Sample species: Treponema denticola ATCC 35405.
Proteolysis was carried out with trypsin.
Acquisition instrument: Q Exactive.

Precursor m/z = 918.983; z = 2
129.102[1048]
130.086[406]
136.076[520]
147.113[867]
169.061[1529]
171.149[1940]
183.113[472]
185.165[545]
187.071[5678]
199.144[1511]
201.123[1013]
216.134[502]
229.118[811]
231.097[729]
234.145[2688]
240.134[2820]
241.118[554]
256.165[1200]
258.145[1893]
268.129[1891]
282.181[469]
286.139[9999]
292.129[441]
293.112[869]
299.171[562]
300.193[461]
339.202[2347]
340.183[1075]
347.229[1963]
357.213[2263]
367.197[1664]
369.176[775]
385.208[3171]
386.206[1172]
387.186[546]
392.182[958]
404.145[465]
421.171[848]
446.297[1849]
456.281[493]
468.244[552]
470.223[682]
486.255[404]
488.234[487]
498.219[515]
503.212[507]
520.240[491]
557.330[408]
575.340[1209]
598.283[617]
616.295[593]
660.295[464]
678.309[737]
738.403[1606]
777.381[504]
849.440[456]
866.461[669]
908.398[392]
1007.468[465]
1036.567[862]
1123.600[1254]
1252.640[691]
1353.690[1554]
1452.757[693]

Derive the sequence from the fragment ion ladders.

Precursor neutral mass is 1835.951 Da (m/z 918.983, charge state 2+).

y series, reading in from the C-terminus, initial value water plus a proton (19.018):
y1 147.113: +128.095 = K
y2 234.145: +87.032 = S
y3 347.229: +113.084 = L/I
y4 446.297: +99.068 = V
y5 575.340: +129.043 = E
y6 738.403: +163.063 = Y
y7 866.461: +128.058 = Q
y9 1036.567: +170.106 = a gap, perhaps A + V, or G + L/I
y10 1123.600: +87.033 = S
y11 1252.640: +129.040 = E
y12 1353.690: +101.050 = T
y13 1452.757: +99.067 = V
Step from the final y ion to the whole peptide (MH+): 384.20 = unidentified residues

With a proton (1.007) as the starting point, the b ladder from the N-terminus reads:
b? 187.071: +186.064 = a gap, perhaps W, or A + D, or E + G
b? 286.139: +99.068 = V
b? 385.208: +99.069 = V

The steps fix (186.064 Da)VVVTES(170.106 Da)QYEVLSK, where a mass stands for residues that they leave open. L = Leu or Ile.

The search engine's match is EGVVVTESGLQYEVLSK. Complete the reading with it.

186.064 Da is EG, whose residues add up to 186.064.
170.106 Da is GL, whose residues add up to 170.106.
Its calculated mass is 1835.952 Da, and the precursor gives 1835.951.

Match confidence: firm
Fragment matches: b3 at 286.139; b2 at 187.071; b4 at 385.208; y2 at 234.145; a4 at 357.213; y3 at 347.229; VV-CO internal at 171.149; a3 at 258.145; b3-H2O at 268.129; y4 at 446.297; b4-H2O at 367.197; y6 at 738.403; y12 at 1353.690; b2-H2O at 169.061; VV internal at 199.144; y10 at 1123.600; y5 at 575.340; GVV internal at 256.165; SGLQ internal at 386.206; y1-H2O at 129.102; VT internal at 201.123; YEV internal at 392.182; YE internal at 293.112; y1 at 147.113; y9 at 1036.567; QYE internal at 421.171; EV internal at 229.118; TE internal at 231.097; y13 at 1452.757; y11 at 1252.640; y7 at 866.461; GLQ internal at 299.171; ESGL internal at 387.186; Y immonium at 136.076; y2-H2O at 216.134; QYEV internal at 520.240; VT-H2O internal at 183.113; VVT-H2O internal at 282.181; VVT internal at 300.193; y7-NH3 at 849.440; QY internal at 292.129; y5-H2O at 557.330; y1-NH3 at 130.086